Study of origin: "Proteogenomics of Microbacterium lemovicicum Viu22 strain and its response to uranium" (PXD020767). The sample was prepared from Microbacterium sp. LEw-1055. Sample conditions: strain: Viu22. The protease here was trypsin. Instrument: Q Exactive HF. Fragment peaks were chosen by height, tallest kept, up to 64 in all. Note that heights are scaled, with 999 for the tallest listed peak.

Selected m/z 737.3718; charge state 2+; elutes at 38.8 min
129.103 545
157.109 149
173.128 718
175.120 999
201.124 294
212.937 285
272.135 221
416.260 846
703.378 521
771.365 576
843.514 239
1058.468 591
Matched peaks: 175.120: y(1) +R | 416.260: y(3) +QL | 703.378: y(6) +ATD | 272.135: b(2) +RD | 771.365: b(7) | 1058.468: b(10) +ATD | 157.109: y(1)-H2O
Potential peptides:
#1 RDAEIADATDQLR (prob. 90%)
Modifications: none
Molecular formula: C59H100N20O24
Error: +4.8 ppm
Matched intensity: 65%
Bonds covered: 4 of 12
Neutral mass: 1472.729 Da